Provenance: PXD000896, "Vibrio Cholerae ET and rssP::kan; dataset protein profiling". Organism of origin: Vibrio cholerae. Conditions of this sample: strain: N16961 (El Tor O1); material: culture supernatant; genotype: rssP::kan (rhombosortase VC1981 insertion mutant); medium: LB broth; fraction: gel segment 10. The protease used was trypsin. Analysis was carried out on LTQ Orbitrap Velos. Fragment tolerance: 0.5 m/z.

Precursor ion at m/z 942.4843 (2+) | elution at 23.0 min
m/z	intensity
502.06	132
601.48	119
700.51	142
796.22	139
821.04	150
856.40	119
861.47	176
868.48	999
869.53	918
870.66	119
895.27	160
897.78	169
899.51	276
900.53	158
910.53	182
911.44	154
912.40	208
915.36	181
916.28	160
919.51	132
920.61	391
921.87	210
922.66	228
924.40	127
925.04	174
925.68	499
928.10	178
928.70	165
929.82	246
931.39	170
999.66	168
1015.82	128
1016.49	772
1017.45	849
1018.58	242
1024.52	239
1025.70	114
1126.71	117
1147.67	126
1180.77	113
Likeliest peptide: [Gln->pyro-Glu]-QFQDSGLTGVPAVVVNNR, 0.90
Mods: cyclisation to pyroglutamate on the N-terminus | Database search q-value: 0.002
Peak identities: 868.48 = y8 | 1016.49 = b10 | 899.51 = b9-18 | 1024.52 = y10 | 900.53 = b9-18 isotope | 700.51 = y6 | 502.06 = b4 or y4 | 601.48 = y5 | 1025.70 = y10 isotope